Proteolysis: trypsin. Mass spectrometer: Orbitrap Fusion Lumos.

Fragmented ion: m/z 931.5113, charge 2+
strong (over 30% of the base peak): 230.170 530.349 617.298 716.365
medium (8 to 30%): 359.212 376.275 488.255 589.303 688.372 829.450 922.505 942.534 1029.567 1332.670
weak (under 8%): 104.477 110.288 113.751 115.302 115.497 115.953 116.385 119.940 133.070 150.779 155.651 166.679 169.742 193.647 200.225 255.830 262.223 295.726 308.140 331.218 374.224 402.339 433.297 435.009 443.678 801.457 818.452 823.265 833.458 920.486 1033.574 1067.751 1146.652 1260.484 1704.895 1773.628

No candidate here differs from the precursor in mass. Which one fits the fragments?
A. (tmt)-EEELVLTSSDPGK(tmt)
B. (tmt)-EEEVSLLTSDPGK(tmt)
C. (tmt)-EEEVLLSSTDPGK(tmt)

C

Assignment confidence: 0.99
Assignments:
m/z 376.28: y1 +K(tmt)
m/z 433.30: y2 +G
m/z 530.35: y3 +P
m/z 833.46: y6 +STD
m/z 920.49: y7 +S
m/z 1033.57: y8 +L
m/z 1146.65: y9 +L
m/z 359.21: b1 +(tmt)-E
m/z 488.26: b2 +E
m/z 617.30: b3 +E
m/z 716.37: b4 +V
m/z 829.45: b5 +L
m/z 942.53: b6 +L
m/z 1029.57: b7 +S
m/z 1332.67: b10 +STD
m/z 331.22: a1
m/z 589.30: a3
m/z 688.37: a4
m/z 801.46: a5
m/z 922.51: p-H2O^2
m/z 230.17: cleaved tag